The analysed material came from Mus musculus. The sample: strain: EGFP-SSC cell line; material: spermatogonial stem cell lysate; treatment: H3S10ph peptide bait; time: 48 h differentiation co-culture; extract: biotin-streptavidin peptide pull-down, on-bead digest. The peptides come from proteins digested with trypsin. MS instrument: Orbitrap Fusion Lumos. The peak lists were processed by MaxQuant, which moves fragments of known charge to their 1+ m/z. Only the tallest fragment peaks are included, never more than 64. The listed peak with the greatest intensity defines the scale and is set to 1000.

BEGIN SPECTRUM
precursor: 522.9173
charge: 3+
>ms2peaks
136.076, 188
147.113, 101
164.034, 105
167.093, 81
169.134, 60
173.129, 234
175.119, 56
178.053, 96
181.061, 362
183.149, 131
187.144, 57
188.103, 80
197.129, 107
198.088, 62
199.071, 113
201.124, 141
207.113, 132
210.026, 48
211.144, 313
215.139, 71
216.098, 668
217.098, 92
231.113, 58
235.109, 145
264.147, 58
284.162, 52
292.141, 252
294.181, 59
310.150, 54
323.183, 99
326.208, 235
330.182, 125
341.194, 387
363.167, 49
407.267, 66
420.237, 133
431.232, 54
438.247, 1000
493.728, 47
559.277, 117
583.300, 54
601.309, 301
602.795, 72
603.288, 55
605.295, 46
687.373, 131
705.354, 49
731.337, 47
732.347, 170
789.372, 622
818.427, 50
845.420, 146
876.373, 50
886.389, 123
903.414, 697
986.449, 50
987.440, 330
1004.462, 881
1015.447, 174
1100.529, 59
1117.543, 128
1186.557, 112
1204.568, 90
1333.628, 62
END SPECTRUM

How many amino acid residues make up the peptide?
Residues: 13.

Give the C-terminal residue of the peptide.
Lysine, i.e. K.

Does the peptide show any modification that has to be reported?
Yes, the peptide has carbamidomethylation on H12.

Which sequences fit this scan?
SQFSLTNGMYPH(cam)K
Certainty: probable, 90%

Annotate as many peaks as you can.
| m/z | ion |
|---|---|
| 136.076 | Imm-Y |
| 147.113 | y1 |
| 173.129 | internal SL-CO |
| 187.144 | internal LT-CO |
| 188.103 | a2 |
| 197.129 | internal LT-H2O |
| 198.088 | b2-H2O |
| 199.071 | b2-NH3 |
| 201.124 | internal SL |
| 207.113 | internal FS-CO |
| 215.139 | internal LT |
| 216.098 | b2 |
| 217.098 | internal FS-H2O |
| 235.109 | internal FS |
| 264.147 | internal PH(cam)-CO |
| 292.141 | internal PH(cam) |
| 323.183 | y2-H2O |
| 341.194 | y2 |
| 363.167 | b3 |
| 420.237 | y3-H2O |
| 438.247 | y3 |
| 493.728 | y8-H2O^2 |
| 559.277 | y9^2 |
| 583.300 | y4-H2O |
| 601.309 | y4 |
| 602.795 | y10^2 |
| 732.347 | y5 |
| 789.372 | y6 |
| 886.389 | y7-NH3 |
| 903.414 | y7 |
| 986.449 | y8-H2O |
| 987.440 | y8-NH3 |
| 1004.462 | y8 |
| 1100.529 | y9-NH3 |
| 1117.543 | y9 |
| 1186.557 | y10-H2O |
| 1204.568 | y10 |
| 1333.628 | y11-H2O |

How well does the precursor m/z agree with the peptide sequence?
m/z (calc) = 522.9172; error = +0.3 ppm.

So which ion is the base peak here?
That's y3 at m/z 438.247, in other words the last 3 residues (PHK), charge 1+.